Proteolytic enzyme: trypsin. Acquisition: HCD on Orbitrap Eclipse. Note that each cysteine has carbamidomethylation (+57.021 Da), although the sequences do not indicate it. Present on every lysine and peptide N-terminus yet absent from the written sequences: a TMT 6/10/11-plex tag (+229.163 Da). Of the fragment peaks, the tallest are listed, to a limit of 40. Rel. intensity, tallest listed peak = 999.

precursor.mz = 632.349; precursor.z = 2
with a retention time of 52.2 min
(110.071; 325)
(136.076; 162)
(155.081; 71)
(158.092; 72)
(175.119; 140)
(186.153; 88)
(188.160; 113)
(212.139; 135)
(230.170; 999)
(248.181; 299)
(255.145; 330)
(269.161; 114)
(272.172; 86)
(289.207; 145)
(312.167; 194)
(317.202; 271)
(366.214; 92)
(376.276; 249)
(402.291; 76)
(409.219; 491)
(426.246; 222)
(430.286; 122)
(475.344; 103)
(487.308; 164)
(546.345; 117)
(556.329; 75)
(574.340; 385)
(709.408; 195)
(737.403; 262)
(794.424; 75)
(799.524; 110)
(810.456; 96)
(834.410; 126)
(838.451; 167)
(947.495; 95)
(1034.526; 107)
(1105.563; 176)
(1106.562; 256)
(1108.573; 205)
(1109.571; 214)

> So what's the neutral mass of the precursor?
A neutral mass of 1262.683 Da follows from (m/z − 1.00728) × 2.

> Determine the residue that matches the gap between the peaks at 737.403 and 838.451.
Taking the difference yields 101.048, in agreement with threonine (T), residue mass 101.048.

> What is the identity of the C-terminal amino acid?
Arginine (R).

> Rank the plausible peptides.
SLGSYTPGPR [0.99]

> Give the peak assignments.
175.119 is y1 | 272.172 is y2 | 426.246 is y4 | 834.410 is y8 | 947.495 is y9 | 317.202 is b1 | 430.286 is b2 | 487.308 is b3 | 574.340 is b4 | 737.403 is b5 | 838.451 is b6 | 158.092 is y1-NH3 | 255.145 is y2-NH3 | 312.167 is y3-NH3 | 409.219 is y4-NH3 | 556.329 is b4-H2O | 289.207 is a1 | 402.291 is a2 | 546.345 is a4 | 709.408 is a5 | 810.456 is a6 | 155.081 is int(PG) | 136.076 is Imm-Y | 230.170 is tag ion

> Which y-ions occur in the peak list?
y1, y2, y4, y8 and y9.

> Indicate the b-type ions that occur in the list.
b1, b2, b3, b4, b5 and b6.